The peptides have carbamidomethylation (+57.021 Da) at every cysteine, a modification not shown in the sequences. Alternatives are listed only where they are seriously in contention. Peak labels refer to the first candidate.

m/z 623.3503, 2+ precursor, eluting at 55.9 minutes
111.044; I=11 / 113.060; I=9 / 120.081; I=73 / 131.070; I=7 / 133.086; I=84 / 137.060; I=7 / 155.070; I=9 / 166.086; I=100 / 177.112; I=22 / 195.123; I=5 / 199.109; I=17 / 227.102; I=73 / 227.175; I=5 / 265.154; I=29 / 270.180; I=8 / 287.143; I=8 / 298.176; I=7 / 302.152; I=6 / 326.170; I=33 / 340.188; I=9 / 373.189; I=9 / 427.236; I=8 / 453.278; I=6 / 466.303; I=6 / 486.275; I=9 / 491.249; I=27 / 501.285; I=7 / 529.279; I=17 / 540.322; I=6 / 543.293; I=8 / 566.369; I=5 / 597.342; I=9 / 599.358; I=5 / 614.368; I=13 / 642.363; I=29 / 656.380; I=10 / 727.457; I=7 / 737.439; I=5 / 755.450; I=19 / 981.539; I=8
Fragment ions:
491.25  y3
642.36  b6
737.44  b7-H2O
755.45  b7
What it could be:
1. TVRDVALRCR, 0.50
Precursor neutral mass: 1244.686 Da

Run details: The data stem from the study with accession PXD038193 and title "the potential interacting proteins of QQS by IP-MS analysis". The analysed material came from Arabidopsis thaliana. Experimental condition: material: anthers; time: flower stage 12-15; genotype: QQS overexpression (35S:QQS-Flag); extract: anti-FLAG immunoprecipitation. Cleavage enzyme: trypsin. Measured on LTQ (HCD).